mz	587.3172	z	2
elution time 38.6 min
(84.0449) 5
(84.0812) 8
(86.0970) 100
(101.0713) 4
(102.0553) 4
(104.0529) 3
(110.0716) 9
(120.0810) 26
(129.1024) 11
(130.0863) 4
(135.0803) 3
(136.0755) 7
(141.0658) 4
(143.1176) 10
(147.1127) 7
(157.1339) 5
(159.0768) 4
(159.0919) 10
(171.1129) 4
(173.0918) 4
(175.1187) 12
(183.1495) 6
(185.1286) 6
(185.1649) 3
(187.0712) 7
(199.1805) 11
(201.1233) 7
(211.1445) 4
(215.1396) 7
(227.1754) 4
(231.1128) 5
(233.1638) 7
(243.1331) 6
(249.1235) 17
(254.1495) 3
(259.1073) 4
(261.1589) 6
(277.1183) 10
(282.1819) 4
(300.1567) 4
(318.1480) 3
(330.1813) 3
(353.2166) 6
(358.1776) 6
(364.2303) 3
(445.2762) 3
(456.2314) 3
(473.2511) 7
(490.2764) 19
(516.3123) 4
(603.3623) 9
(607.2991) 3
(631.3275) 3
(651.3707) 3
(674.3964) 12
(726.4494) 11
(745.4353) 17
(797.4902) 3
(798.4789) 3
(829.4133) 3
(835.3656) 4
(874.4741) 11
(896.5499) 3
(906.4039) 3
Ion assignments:
490.2764: y4
603.3623: y5 +L
674.3964: y6 +A
745.4353: y7 +A
874.4741: y8 +E
187.0712: b2 +AD
300.1567: b3 +I
473.2511: y4-NH3
159.0768: a2
157.1339: int AL-CO
183.1495: int LP-CO
185.1286: int AL
211.1445: int LP
215.1396: int IE-CO
243.1331: int IE
282.1819: int ALP
353.2166: int AALP
84.0449: imm E-H2O
86.0970: imm L/I
102.0553: imm E
120.0810: imm F
Shortlist:
* ADIEAALPGFR[+14.0157]: speculative, 35%
* something else: fair, 65%
Measured neutral mass: 1172.620 Da

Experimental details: Proteins were proteolysed with trypsin. The instrument used was Q Exactive.